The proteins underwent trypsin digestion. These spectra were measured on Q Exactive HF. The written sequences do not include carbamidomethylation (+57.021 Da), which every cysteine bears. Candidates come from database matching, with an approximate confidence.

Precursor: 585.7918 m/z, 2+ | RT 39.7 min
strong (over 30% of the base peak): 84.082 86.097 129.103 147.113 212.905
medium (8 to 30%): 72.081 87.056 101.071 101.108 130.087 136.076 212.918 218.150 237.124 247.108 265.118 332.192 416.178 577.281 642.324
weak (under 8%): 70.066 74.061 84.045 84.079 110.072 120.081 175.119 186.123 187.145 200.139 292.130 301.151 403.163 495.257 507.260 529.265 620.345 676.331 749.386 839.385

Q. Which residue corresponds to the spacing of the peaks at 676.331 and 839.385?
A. The step is 163.054; tyrosine (Y) has residue mass 163.063 and matches it.

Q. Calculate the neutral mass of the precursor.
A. 1169.569 Da, found by subtracting 1.00728 from the m/z and multiplying the difference by 2.

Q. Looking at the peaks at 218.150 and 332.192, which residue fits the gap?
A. The two peaks differ by 114.042; this matches asparagine (N), residue mass 114.043.

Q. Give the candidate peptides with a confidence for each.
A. KGDDLFYNAK - confident

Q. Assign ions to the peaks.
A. {"84.082": "imm. K-NH3", "86.097": "imm. L/I", "87.056": "imm. N", "101.108": "a1", "120.081": "imm. F", "129.103": "y1-H2O", "130.087": "y1-NH3", "136.076": "imm. Y", "147.113": "y1", "186.123": "b2", "200.139": "y2-H2O", "218.150": "y2", "301.151": "b3", "332.192": "y3", "416.178": "b4", "495.257": "y4", "529.265": "b5", "577.281": "p-NH3^2", "642.324": "y5", "676.331": "b6", "839.385": "b7"}

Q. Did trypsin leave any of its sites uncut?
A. 1 found, after K1.

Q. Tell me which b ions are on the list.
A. b2, b3, b4, b5, b6 and b7.

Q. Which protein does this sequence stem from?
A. Chaperone regulator (CNAG_03944, J9VLJ8), residues 259 to 268.

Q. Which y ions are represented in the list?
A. y1, y2, y3, y4 and y5.